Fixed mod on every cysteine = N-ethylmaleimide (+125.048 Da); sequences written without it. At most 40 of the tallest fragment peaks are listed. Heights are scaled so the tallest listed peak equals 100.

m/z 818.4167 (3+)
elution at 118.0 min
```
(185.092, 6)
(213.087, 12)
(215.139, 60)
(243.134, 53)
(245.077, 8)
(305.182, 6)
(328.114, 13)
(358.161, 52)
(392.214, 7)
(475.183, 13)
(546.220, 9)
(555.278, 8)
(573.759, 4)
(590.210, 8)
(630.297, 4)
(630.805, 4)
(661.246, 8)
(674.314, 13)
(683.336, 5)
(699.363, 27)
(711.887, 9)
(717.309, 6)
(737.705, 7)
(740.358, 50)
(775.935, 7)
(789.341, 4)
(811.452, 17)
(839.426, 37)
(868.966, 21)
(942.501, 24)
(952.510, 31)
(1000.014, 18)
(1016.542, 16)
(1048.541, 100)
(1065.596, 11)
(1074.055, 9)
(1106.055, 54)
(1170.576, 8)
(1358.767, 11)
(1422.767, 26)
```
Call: LEDPDFDAKPM[Oxidation]ILLVGQYSTGK (99%)
Elemental formula: C110H173N25O36S; Monoisotopic mass: 2452.2196 Da; Mass error: +3.5 ppm; Share of listed intensity explained: 96%; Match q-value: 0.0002; Taxon: Drosophila melanogaster
Fragment ions:
```
(185.092, 6) [int(DP-28)]
(213.087, 12) [int(DP)]
(215.139, 60) [a2]
(243.134, 53) [b2]
(245.077, 8) [int(ED)]
(305.182, 6) [y3]
(328.114, 13) [int(DPD)]
(358.161, 52) [b3]
(392.214, 7) [y4]
(475.183, 13) [int(DPDF)]
(546.220, 9) [int(PDFDA)]
(555.278, 8) [y5]
(573.759, 4) [?]
(590.210, 8) [?]
(630.297, 4) [?]
(630.805, 4) [?]
(661.246, 8) [?]
(674.314, 13) [int(PDFDAK)]
(683.336, 5) [y6]
(699.363, 27) [y19^3+]
(711.887, 9) [y13^2+]
(717.309, 6) [b6]
(737.705, 7) [y20^3+]
(740.358, 50) [y7]
(775.935, 7) [y14^2+]
(789.341, 4) [?]
(811.452, 17) [y15^2+]
(839.426, 37) [y8]
(868.966, 21) [y16^2+]
(942.501, 24) [y17^2+]
(952.510, 31) [y9]
(1000.014, 18) [y18^2+]
(1016.542, 16) [y19-64^2+]
(1048.541, 100) [y19^2+]
(1065.596, 11) [y10]
(1074.055, 9) [y20-64^2+]
(1106.055, 54) [y20^2+]
(1170.576, 8) [y21^2+]
(1358.767, 11) [y13-64]
(1422.767, 26) [y13]
```

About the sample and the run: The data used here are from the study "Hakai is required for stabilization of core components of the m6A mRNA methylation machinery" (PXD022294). Sample from Drosophila melanogaster. Recorded for this sample: strain: S2R+; material: cells; silac mix: Hakai knockdown (heavy) vs lacZ control knockdown (light), forward. Proteolysis was carried out with trypsin. Which instrument and fragmentation? Q Exactive Plus and HCD.